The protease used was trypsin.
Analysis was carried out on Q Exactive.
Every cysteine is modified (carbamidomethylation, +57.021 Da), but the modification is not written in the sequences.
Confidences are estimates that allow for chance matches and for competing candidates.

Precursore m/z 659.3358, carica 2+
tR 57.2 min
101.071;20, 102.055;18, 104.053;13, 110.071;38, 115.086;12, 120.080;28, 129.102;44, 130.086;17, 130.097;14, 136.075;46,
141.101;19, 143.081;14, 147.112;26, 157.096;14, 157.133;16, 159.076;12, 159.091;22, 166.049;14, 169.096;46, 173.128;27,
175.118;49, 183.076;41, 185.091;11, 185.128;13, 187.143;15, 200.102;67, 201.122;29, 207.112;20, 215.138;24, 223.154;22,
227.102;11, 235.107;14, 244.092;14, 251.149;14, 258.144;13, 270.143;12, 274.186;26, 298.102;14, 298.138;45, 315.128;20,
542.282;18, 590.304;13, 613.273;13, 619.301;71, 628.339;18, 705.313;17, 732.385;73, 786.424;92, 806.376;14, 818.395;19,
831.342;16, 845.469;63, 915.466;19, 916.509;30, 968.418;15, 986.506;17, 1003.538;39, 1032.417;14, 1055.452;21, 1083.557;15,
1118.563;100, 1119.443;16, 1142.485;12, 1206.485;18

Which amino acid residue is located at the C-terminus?
That is arginine (R).

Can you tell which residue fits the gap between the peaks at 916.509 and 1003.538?
Taking the difference yields 87.029, in agreement with serine (S), residue mass 87.032.

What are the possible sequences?
1) AQDSALLSEEVR (prob. 0.99)

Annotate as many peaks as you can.
- y1+, 175.118
- y2+, 274.186
- y5+, 619.301
- y6+, 732.385
- y7+, 845.469
- y8+, 916.509
- y9+, 1003.538
- y10+, 1118.563
- b2+, 200.102
- b3+, 315.128
- y9-NH3+, 986.506
- b2-NH3+, 183.076
- b3-NH3+, 298.102
- immonium Q, 101.071
- immonium E, 102.055
Probably co-isolated: ISSGGSSMSM(+15.99)FGR/2 at m/z 660.29, with b2+ 201.122, y5+ 613.273, y7+ 831.342, y10+ 1032.417, y11+ 1119.443, y12+ 1206.485